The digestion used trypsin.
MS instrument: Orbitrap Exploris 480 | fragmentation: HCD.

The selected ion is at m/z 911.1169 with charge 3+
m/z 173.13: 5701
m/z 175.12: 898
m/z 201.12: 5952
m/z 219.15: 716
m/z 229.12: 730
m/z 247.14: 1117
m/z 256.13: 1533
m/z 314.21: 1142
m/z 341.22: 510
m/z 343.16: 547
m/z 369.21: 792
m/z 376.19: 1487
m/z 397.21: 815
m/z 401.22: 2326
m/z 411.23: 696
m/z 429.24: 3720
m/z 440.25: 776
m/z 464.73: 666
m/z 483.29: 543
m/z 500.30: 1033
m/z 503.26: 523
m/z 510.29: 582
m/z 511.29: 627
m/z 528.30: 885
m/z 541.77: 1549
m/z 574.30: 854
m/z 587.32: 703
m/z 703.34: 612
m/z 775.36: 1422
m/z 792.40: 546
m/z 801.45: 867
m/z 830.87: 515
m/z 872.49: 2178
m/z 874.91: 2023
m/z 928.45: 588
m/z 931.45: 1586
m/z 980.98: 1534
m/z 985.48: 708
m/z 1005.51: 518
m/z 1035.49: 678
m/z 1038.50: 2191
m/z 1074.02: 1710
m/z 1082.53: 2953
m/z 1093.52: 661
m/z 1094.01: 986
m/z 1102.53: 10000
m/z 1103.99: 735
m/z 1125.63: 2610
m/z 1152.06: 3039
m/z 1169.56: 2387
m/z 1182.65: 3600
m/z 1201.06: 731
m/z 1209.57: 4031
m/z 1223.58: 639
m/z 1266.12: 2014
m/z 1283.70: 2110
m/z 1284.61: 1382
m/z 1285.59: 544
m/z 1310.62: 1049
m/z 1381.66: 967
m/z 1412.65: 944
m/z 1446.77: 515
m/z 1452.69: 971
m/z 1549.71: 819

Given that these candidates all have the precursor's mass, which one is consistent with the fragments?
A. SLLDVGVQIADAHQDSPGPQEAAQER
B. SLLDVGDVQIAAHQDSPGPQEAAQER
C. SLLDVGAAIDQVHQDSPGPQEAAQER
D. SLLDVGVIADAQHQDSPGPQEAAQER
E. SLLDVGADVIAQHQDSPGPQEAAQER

E, i.e. SLLDVGADVIAQHQDSPGPQEAAQER.

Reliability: 99%
Identified fragments:
173.13 a2
175.12 y1
201.12 b2
229.12 internal LD
314.21 b3
411.23 b4-H2O
429.24 b4
464.73 y8++
503.26 y4
510.29 b5-H2O
528.30 b5
541.77 y10++
574.30 y5
703.34 y6
775.36 y14++
830.87 y15-NH3++
874.91 y16++
928.45 y8
931.45 y17++
980.98 y18++
985.48 y9
1038.50 y19++
1074.02 y20++
1082.53 y10
1093.52 y21-H2O++
1094.01 y21-NH3++
1102.53 y21++
1152.06 y22++
1169.56 y11
1182.65 b12
1201.06 y23-NH3++
1209.57 y23++
1266.12 y24++
1412.65 y13
1549.71 y14
Likely also present: SPAIAASAM[+15.9949]ATVDELSGGR (2+), giving b3 256.13, b4 369.21, b5 440.25, b6 511.29